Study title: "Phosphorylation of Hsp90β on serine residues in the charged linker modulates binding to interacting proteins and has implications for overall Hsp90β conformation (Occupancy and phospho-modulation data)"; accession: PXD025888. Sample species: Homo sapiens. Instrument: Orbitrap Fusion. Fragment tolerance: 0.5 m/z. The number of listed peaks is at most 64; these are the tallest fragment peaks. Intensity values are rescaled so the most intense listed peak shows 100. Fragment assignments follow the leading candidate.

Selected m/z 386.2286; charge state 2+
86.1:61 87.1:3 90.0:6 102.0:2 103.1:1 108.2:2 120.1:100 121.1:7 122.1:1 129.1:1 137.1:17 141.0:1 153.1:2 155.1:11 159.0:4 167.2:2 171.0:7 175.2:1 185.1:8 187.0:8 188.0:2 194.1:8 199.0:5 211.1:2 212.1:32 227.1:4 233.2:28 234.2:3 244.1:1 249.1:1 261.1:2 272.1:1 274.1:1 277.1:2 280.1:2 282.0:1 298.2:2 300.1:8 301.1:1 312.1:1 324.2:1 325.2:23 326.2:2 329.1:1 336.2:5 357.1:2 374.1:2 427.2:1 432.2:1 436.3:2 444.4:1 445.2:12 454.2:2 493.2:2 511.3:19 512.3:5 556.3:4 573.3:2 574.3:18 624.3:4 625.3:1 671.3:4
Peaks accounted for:
y1 +K(+8)	155.1
y2 +G	212.1
y3 +L	325.2
y5 +GE	511.3
y6 +I	624.3
y1-H2O	137.1
y2-H2O	194.1
y4-H2O	436.3
b3-H2O	300.1
a2	233.2
imm(L/I)	86.1
y5 isotope	512.3
y6 isotope	625.3
Top candidate: FIGELGK(+8) (high, 99%)
Modified residues: a heavy SILAC label on K7
Elemental formula: C30[13C]6H58N6[15N]2O10
Calculated monoisotopic mass: 770.4418 Da
Mass error: +1.1 ppm
Share of listed intensity explained: 47%
Bonds covered: 5 of 6
Protein: Eukaryotic translation initiation factor 4 gamma 2 (EIF4G2, P78344)
Residues: 213-219
Protein's organism: Homo sapiens
Neutral mass: 770.443 Da
Order not shown by the fragments: G3-E4